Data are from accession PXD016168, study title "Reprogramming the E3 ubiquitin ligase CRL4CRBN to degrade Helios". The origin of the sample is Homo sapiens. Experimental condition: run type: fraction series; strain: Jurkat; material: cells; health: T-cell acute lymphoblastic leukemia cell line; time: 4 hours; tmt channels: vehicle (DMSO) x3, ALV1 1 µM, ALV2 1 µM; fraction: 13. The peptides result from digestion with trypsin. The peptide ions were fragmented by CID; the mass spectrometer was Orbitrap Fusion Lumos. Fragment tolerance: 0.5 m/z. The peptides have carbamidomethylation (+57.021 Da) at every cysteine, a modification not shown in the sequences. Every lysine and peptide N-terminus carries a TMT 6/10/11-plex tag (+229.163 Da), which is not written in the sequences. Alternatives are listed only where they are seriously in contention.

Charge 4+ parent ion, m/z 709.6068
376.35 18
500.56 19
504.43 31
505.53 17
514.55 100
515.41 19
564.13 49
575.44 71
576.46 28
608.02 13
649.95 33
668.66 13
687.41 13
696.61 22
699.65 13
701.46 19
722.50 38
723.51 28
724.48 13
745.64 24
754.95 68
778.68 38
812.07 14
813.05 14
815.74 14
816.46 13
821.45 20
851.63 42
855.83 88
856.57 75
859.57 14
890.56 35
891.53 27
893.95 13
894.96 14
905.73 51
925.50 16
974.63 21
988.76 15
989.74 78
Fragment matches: 514.55: b7 2+; 855.83: y12 2+; 575.44: y3; 564.13: b8 2+; 722.50: y4; 890.56: b6; 504.43: y2; 576.46: y3 isotope; 376.35: y1; 859.57: y5; 812.07: y11 2+; 815.74: b12 2+; 687.41: b10 2+
Proposed peptides:
- AAFNQEHVSCQQAFEHFAQK (near certain)
Modified residues: only the fixed ones | Error: +0.6 ppm | Protein: Lysine-specific demethylase 4B (KDM4B, O94953) | Protein positions: 538-557 | Species: Homo sapiens | Neutral mass: 2834.398 Da | Residues the ladder does not order: A1-E6, A13-E15